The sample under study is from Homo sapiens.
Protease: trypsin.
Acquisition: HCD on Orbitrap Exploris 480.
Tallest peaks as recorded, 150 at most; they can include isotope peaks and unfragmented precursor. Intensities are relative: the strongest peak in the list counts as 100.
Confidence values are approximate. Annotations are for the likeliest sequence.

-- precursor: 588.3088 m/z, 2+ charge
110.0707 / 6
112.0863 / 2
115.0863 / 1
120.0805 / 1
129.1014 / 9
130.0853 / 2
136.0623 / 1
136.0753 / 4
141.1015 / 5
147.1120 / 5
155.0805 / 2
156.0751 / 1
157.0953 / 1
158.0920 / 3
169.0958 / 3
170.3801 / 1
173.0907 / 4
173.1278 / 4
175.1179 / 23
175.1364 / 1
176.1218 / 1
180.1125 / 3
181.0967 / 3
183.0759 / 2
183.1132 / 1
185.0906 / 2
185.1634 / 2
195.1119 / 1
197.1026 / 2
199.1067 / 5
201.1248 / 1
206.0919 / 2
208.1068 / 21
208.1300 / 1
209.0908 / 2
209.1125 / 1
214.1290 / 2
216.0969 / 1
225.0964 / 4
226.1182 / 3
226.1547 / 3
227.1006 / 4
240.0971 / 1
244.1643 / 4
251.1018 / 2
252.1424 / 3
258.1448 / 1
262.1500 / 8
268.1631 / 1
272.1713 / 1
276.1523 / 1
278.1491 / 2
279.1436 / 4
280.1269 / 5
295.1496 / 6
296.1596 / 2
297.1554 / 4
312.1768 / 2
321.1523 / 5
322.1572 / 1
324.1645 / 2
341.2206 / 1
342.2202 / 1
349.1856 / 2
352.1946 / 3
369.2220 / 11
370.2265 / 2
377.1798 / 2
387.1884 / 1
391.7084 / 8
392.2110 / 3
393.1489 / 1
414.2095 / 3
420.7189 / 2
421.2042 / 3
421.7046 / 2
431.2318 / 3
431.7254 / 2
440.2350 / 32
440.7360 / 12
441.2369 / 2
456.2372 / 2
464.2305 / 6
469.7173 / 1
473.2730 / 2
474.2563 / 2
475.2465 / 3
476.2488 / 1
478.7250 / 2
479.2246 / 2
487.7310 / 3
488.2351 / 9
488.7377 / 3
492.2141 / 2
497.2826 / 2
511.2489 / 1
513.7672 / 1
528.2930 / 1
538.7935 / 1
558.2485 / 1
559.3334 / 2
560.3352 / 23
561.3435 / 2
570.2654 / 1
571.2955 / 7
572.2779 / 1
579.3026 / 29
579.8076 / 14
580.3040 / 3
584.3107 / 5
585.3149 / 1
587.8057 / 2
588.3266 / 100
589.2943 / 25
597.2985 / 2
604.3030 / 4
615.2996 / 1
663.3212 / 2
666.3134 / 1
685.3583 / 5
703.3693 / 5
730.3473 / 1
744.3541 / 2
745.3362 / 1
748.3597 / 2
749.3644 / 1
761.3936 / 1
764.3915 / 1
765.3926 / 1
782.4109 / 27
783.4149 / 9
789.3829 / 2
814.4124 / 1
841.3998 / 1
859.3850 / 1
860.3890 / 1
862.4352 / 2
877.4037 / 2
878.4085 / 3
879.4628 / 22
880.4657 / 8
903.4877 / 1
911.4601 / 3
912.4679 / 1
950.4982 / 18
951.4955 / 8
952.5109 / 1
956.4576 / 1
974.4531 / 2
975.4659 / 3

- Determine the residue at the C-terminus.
  R, that is, arginine.

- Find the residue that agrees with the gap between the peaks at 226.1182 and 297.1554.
  The interval measures 71.0372 and matches alanine (A), residue mass 71.0371.

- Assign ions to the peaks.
  175.1179 (y1) | 272.1713 (y2) | 369.2220 (y3) | 497.2826 (y4) | 584.3107 (y5) | 685.3583 (y6) | 782.4109 (y7) | 391.7084 (y7²⁺) | 879.4628 (y8) | 440.2350 (y8²⁺) | 950.4982 (y9) | 226.1182 (b2) | 297.1554 (b3) | 158.0920 (y1-NH3) | 352.1946 (y3-NH3) | 862.4352 (y8-NH3) | 431.2318 (y8-H2O²⁺) | 431.7254 (y8-NH3²⁺) | 208.1068 (b2-H2O) | 209.0908 (b2-NH3) | 279.1436 (b3-H2O) | 280.1269 (b3-NH3) | 377.1798 (b4-NH3) | 789.3829 (b8-H2O) | 579.3026 (precursor-H2O²⁺) | 141.1015 (PA-CO internal) | 169.0958 (PA internal) | 181.0967 (PT-H2O internal) | 195.1119 (PP internal) | 199.1067 (PT internal) | 216.0969 (SQ internal) | 278.1491 (PPT-H2O internal) | 296.1596 (PPT internal) | 511.2489 (PPTSQ internal) | 112.0863 (imm. R-NH3) | 176.1218 (y1 iso1) | 209.1125 (b2-H2O iso1) | 370.2265 (y3 iso1) | 392.2110 (y7²⁺ iso1) | 440.7360 (y8²⁺ iso1) | 441.2369 (y8²⁺ iso2) | 579.8076 (precursor-H2O²⁺ iso1) | 580.3040 (precursor-H2O²⁺ iso2) | 585.3149 (y5 iso1) | 783.4149 (y7 iso1) | 880.4657 (y8 iso1) | 951.4955 (y9 iso1)

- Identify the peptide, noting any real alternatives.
    QPAPPTSQPPR (99%)

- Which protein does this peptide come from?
  MAPK regulated corepressor interacting protein 2 (MCRIP2, Q9BUT9), residues 36 to 46.